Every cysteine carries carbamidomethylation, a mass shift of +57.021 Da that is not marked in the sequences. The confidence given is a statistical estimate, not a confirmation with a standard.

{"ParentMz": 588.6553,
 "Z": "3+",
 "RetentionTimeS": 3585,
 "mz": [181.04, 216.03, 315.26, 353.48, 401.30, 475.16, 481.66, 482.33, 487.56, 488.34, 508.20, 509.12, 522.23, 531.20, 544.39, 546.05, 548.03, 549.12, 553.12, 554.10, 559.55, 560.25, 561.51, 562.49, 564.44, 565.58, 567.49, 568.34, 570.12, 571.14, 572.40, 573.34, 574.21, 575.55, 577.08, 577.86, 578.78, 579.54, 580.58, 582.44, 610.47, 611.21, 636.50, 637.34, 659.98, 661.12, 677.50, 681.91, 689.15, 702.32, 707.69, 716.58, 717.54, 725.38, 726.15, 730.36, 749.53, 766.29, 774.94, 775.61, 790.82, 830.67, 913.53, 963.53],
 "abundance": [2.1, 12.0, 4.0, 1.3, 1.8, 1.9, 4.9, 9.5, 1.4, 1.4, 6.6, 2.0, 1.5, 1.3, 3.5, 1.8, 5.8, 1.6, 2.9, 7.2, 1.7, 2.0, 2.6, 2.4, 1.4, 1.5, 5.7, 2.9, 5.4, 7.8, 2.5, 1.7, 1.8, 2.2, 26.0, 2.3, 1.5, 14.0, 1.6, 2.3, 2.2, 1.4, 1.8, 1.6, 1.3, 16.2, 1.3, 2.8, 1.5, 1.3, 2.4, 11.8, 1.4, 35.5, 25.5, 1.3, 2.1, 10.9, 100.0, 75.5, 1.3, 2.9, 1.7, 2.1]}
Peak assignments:
y7: 749.53
y11 2+: 610.47
y12 2+ +T: 661.12
y13 2+ +E: 725.38
y14 2+ +V: 774.94
b2 +SQ: 216.03
b3 +V: 315.26
y13-H2O 2+: 716.58
y14-H2O 2+ or y14-NH3 2+: 766.29
Likeliest peptide: SQVETEDLILKPGVVH
Posterior probability: 0.99
Mods: none | Molecular formula: C78H130N20O26 | Precursor mass error: -1.4 ppm | Explained intensity: 41% | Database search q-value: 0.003 | Measured neutral mass: 1762.944 Da | Order taken from the database: S1-Q2, E6-I9, L10-H16

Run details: Organisms in this study: Mus musculus and Rattus norvegicus. Brain plasma membrane-enriched fractions solubilised in ComplexioLyte CL-47 or CL-91; anti-TRPC antibody affinity purification on Dynabeads; SDS-PAGE, lanes split at 50 kDa, in-gel tryptic digest; nanoLC C18, positive-mode DDA on LTQ Orbitrap XL or Q Exactive HF-X. Sample conditions: material: brain plasma membrane-enriched fraction; extract: solubilised in ComplexioLyte CL-91. Proteins were proteolysed with trypsin. Fragment tolerance: 0.5 m/z.